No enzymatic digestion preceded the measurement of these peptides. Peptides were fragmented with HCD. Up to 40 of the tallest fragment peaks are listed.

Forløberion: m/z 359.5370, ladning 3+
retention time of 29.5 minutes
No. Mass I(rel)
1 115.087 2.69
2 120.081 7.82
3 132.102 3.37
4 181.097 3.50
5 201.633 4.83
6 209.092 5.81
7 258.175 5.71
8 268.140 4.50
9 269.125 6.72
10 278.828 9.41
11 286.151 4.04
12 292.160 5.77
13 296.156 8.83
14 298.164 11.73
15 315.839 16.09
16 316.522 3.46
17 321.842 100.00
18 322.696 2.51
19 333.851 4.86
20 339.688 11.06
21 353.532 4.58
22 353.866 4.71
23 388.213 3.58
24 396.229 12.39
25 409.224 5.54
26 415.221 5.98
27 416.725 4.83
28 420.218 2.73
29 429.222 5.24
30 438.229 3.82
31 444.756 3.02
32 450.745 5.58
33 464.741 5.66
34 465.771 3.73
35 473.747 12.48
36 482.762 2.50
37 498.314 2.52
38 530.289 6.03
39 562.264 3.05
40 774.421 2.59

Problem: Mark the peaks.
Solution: 132.102 y1+ +L; 258.175 y4++ +RRA; 322.696 y5++ +E; 396.229 y6++ +F; 316.522 y7+++ +R; 286.151 b2+ +ER; 562.264 b4+ +FE; 498.314 y4-NH3+; 774.421 y6-NH3+; 465.771 y7-NH3++; 268.140 b2-H2O+; 269.125 b2-NH3+; 429.222 b6-NH3++; 464.741 b7-NH3++; 353.532 prec-H2O+++; 353.866 prec-NH3+++; 120.081 imm. F

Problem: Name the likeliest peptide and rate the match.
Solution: {"ERFERRAL": "confident"}